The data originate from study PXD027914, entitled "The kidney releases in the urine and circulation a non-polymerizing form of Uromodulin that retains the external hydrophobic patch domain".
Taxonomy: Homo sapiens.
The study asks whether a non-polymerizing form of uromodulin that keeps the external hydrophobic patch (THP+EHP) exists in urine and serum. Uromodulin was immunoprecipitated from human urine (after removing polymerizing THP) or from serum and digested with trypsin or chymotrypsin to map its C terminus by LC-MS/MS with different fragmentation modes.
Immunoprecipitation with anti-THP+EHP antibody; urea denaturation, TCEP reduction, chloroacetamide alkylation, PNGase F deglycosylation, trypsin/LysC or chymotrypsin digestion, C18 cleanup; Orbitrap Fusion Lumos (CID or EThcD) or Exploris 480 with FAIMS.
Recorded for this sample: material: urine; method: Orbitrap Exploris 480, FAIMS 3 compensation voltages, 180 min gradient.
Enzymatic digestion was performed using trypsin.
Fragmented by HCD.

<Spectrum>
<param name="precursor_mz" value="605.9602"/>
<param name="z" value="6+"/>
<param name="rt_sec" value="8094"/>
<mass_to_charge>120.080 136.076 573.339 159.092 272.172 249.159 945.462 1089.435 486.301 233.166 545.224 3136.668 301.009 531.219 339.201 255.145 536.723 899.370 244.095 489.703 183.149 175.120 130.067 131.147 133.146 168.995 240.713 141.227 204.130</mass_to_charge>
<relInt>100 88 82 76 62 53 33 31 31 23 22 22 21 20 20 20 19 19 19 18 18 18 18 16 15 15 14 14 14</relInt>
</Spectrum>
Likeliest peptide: YLC(cam)GAHSDGQLQEGSPIQAWQLFVNEESTIPR
Chance of being right: 60%
Other possibilities: none found
Observed mass: 3629.718 Da
What each peak is: 175.120 [y(1)+] | 272.172 [y(2)+] | 486.301 [y(4)+] | 573.339 [y(5)+] | 945.462 [y(8)+] | 1089.435 [b(10)+] | 545.224 [b(10)++] | 255.145 [y(2)-NH3+] | 249.159 [a(2)+] | 244.095 [internal NE] | 339.201 [internal PIQ] | 120.080 [immonium F] | 136.076 [immonium Y] | 159.092 [immonium W]